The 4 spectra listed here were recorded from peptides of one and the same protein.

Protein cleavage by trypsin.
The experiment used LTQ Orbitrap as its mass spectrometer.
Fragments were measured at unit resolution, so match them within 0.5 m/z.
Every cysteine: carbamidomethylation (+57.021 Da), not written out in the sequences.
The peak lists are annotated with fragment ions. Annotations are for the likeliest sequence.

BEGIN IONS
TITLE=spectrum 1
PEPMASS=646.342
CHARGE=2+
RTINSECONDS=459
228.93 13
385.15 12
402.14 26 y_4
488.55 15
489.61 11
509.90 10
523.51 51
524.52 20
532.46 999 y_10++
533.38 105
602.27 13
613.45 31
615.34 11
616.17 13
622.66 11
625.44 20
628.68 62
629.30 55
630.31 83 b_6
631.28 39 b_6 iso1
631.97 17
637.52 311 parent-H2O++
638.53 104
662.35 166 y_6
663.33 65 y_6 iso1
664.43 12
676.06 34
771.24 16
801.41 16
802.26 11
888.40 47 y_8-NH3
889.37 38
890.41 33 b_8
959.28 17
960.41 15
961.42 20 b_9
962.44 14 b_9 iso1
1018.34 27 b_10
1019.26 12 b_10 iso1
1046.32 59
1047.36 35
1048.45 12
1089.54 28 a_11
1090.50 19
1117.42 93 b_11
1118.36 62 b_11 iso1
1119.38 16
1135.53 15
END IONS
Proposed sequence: VESASRPYAGVR, 99%

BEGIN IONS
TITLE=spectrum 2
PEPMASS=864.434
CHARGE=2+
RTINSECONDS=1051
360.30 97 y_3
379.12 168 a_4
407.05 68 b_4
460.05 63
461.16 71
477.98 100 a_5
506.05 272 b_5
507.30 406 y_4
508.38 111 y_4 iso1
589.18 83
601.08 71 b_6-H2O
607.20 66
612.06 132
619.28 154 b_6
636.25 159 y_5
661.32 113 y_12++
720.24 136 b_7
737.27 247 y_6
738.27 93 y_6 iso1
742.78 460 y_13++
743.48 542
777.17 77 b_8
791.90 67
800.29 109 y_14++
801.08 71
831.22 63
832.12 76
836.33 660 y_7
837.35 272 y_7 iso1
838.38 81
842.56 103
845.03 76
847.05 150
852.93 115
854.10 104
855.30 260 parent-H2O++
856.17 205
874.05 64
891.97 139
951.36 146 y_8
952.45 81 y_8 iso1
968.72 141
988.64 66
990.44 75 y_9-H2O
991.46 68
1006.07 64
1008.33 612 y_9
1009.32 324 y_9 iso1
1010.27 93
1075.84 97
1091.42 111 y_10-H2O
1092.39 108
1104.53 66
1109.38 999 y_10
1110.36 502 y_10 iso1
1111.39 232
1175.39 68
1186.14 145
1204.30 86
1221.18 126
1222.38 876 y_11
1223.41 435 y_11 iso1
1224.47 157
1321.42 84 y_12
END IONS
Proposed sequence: GADYVITGDVTEFGRK, 99%

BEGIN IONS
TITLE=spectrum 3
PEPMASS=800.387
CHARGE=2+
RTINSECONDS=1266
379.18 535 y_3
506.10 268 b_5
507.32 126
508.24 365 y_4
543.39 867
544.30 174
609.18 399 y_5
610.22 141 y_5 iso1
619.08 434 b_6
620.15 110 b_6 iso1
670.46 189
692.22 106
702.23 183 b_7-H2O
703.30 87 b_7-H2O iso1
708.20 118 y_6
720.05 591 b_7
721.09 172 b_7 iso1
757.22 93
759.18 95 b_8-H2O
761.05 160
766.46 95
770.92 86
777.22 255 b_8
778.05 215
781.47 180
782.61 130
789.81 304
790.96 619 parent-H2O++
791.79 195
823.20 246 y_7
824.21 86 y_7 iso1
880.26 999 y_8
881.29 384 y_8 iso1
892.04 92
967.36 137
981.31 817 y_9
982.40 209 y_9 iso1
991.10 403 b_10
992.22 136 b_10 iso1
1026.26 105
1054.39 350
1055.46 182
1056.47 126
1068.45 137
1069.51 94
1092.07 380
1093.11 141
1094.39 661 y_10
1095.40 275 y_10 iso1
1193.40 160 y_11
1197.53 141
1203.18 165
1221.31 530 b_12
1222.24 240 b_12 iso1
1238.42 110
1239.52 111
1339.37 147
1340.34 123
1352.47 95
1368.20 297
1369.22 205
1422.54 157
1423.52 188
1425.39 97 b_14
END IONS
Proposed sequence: GADYVITGDVTEFGR, 99%

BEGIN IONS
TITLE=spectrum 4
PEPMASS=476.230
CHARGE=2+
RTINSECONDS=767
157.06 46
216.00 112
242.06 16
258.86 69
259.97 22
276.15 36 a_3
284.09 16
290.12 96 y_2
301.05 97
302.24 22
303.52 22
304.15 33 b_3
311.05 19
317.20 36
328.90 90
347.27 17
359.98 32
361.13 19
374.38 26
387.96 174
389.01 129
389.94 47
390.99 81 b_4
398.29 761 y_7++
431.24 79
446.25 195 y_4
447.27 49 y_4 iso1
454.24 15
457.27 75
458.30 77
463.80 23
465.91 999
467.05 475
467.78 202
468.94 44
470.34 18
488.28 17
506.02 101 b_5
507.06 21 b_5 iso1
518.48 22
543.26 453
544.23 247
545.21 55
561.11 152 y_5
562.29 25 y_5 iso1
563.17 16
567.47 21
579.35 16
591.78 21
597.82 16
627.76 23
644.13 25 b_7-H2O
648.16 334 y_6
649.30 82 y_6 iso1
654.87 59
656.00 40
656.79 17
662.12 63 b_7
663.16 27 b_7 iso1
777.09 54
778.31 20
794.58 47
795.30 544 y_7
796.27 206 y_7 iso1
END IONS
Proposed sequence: GVFSDGVDR, 99%

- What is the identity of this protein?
  CsgG/HfaB family protein (C0Q88_08705, A0A2A4A9R8, Ralstonia pickettii).

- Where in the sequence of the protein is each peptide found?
  VESASRPYAGVR (36-47), GVFSDGVDR (64-72), GADYVITGDVTEFGR (117-131), GADYVITGDVTEFGRK (117-132).

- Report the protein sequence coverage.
  16% of the sequence (37 out of 227 residues).